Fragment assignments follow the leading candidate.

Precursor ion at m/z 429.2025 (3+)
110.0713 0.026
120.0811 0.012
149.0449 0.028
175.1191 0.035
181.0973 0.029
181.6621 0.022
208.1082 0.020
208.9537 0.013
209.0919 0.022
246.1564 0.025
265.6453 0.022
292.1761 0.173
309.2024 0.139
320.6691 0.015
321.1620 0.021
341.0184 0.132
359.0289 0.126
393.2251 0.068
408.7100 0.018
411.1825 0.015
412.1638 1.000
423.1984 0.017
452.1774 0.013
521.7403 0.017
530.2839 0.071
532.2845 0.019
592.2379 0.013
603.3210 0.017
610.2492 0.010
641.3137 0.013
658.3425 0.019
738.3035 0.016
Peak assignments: y1 +R (175.12) | y2 +A (246.16) | y3 +F (393.23) | y4 +H (530.28) | y4++ (265.65) | y5 +Q (658.34) | y7++ +GT (408.71) | y5-NH3 (641.31) | y5-NH3++ (321.16) | y9-H2O++ (521.74) | b2-H2O (208.11) | b2-NH3 (209.09) | b4-H2O (452.18) | b6-H2O (610.25) | b7-H2O (738.30) | prec-H2O+++ (423.20) | imm H (110.07) | imm F (120.08)
Peptide matches:
1) QPEDGTQHFAR (0.99)
Mods: none | Molecular formula: C54H80N18O19 | Precursor error: +0.7 ppm | Bonds covered: 6 of 10 | Taxon: Mycobacterium tuberculosis | Observed mass: 1284.586 Da | Order not shown by the fragments: Q1-D4, G5-T6

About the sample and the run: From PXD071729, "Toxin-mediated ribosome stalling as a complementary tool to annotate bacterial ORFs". The origin of the sample is Mycobacterium tuberculosis H37Rv. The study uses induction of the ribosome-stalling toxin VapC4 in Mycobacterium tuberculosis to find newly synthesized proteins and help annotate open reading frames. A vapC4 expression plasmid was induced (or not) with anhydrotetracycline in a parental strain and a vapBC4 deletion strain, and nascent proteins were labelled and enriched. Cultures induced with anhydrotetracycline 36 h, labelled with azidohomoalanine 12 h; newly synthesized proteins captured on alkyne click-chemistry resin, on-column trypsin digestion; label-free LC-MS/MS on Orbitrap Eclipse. The protease used was trypsin. The experiment used Orbitrap Eclipse as its mass spectrometer.